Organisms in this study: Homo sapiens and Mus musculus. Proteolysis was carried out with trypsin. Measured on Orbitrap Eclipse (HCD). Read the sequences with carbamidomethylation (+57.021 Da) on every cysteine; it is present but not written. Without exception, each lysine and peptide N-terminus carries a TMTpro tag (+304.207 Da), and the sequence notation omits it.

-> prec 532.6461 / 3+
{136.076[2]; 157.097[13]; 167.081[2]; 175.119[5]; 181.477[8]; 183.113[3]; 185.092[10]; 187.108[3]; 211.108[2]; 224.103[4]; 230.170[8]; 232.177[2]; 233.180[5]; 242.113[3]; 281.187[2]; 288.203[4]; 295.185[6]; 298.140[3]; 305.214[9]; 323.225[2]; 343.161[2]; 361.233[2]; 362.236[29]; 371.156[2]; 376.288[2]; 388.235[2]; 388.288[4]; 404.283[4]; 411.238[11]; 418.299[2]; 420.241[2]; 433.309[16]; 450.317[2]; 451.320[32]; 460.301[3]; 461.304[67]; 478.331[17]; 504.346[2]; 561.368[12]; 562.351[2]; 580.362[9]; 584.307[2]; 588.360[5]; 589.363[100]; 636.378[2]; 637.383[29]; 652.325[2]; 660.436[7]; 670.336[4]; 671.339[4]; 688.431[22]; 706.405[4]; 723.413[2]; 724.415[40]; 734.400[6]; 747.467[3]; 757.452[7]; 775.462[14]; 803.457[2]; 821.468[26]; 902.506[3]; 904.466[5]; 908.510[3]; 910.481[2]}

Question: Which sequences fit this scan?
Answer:
1. GVQVSPSGEK (99%)

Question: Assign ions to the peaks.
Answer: 157.10 int. SP-CO; 167.08 int. SP-H2O; 185.09 int. SP; 187.11 int. VS; 224.10 int. PSG-H2O; 242.11 int. PSG; 305.21 whole tag; 362.24 b1; 371.16 int. PSGE; 411.24 y5^2; 433.31 a2; 451.32 y1; 461.30 b2; 561.37 a3; 562.35 y2-H2O; 580.36 y2; 589.36 b3; 637.38 y3; 660.44 a4; 688.43 b4; 706.41 y4-H2O; 724.42 y4; 747.47 a5; 757.45 b5-H2O; 775.46 b5; 803.46 y5-H2O; 821.47 y5

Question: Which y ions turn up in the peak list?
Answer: y1, y2, y3, y4 and y5.

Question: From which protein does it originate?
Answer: NADH dehydrogenase [ubiquinone] iron-sulfur protein 6, mitochondrial (Ndufs6, P52503, Mus musculus), residues 21 to 30.

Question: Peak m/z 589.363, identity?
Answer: You are looking at b3 at m/z 589.363, which corresponds to the first 3 residues (GVQ), charge 1+.